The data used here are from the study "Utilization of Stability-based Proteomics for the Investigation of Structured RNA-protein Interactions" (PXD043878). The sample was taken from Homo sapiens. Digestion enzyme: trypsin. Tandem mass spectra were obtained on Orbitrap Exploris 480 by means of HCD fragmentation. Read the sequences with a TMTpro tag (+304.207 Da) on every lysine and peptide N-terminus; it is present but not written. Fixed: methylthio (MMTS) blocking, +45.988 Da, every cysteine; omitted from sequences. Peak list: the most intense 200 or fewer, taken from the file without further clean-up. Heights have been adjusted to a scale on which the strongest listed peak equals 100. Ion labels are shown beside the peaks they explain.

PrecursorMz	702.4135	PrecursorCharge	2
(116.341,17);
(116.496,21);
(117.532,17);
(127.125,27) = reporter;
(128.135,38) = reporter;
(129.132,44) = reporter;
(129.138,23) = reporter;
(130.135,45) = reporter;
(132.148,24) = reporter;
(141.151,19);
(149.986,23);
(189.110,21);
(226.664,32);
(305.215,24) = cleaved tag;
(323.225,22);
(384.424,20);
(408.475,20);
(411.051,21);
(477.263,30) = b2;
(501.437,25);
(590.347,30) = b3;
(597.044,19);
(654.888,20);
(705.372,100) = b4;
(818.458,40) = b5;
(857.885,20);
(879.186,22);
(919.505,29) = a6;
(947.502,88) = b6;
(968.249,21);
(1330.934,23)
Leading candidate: GDLDLELVLL
P(correct): 0.98
PTMs: only the fixed ones
Chemical formula: C58[13C]7H111N11[15N]2O20
Theoretical neutral mass: 1402.8244 Da
Matched intensity: 58%
Backbone bonds with an ion: 5 of 9
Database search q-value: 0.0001
Species: Homo sapiens